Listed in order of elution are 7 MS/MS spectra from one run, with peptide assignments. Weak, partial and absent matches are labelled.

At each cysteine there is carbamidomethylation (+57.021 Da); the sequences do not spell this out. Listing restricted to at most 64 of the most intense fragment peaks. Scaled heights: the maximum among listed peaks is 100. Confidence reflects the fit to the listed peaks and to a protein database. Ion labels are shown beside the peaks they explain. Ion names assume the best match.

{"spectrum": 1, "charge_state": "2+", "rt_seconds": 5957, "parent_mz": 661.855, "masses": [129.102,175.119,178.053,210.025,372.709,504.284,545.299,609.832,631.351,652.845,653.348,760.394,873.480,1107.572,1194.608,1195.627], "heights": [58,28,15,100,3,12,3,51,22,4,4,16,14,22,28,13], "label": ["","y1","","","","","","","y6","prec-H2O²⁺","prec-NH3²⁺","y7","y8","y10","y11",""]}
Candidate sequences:
- KSSFLEGTIGQR 0.50
- KSSFLEGTLGQR 0.50

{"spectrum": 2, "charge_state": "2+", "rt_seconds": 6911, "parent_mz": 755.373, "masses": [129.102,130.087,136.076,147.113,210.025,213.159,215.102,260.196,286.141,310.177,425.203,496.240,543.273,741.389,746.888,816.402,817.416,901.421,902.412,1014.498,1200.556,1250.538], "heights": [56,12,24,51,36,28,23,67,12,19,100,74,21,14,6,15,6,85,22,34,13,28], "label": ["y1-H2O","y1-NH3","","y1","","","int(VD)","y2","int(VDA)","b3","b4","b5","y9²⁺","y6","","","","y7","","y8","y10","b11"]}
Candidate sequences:
- (pyro)-QVVDAICTHQDIK 0.99
Formula: C64H104N18O22S; Intensity explained: 82%; Order not shown by the fragments: Q1-V3, T8-D11

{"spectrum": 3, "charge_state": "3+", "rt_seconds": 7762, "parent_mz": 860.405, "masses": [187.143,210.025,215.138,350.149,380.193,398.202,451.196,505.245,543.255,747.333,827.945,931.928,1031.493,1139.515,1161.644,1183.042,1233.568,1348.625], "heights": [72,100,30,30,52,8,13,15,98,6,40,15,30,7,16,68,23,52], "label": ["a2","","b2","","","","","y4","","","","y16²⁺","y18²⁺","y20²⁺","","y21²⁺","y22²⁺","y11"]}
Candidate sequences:
- LTSSEAQAEEGKPAYHFEVWDKG 0.90
Formula: C115H167N29O39; Intensity explained: 46%; Order not shown by the fragments: S4-E5, A6-Q7, A8-K12, P13-V19, W20-G23

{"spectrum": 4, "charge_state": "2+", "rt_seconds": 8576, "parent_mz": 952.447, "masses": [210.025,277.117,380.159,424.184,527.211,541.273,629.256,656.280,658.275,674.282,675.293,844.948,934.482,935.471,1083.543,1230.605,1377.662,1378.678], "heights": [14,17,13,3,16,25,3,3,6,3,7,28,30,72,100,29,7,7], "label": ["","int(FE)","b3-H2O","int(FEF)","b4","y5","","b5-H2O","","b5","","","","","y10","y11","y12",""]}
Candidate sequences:
- YSFEFFPTKTDAGHEK 0.90
Formula: C89H122N20O27; Intensity explained: 57%; Order not shown by the fragments: Y1-E4, P7-D11, A12-K16

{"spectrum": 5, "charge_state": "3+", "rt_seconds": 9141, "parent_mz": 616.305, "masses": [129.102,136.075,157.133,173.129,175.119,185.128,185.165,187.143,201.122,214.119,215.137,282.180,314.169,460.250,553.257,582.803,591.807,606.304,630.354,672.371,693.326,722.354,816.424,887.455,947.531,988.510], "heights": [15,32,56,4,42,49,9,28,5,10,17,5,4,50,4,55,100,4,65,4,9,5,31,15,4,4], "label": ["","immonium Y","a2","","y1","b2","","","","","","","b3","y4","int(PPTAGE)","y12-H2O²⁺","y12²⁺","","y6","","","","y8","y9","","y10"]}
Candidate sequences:
- ALEYGMPPTAGEGIGIDR 0.99
Formula: C80H127N21O27S; Intensity explained: 81%; Order not shown by the fragments: A1-L2, Y4-M6, G11-E12, G13-I14, G15-D17

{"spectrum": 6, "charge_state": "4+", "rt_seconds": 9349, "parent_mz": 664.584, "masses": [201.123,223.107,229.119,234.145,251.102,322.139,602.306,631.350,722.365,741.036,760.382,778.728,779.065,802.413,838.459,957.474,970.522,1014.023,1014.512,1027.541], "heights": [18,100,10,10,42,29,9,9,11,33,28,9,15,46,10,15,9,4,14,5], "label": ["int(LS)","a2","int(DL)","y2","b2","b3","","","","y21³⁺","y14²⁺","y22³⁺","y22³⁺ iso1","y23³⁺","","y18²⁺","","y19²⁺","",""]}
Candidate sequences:
- SYALGHIEGAHFADLDRDLSGPVSK 0.90
Formula: C117H179N33O38; Intensity explained: 85%; Order not shown by the fragments: S1-Y2, G5-H6, E8-H11, F12-V23, S24-K25

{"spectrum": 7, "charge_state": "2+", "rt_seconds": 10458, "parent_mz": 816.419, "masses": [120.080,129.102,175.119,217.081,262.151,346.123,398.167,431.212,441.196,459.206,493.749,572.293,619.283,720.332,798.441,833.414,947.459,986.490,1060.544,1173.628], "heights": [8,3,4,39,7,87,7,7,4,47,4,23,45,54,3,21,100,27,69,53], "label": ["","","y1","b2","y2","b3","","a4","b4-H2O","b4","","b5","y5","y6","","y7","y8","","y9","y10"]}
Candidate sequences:
- SEEILINITPMESR 0.99
Formula: C69H118N18O25S; Intensity explained: 91%; Order not shown by the fragments: S1-E2, P10-E12

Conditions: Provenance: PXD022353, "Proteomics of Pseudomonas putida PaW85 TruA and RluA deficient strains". Sample source (organism): Pseudomonas putida KT2440. The digestion used trypsin. What were the spectra measured on? LTQ Orbitrap XL.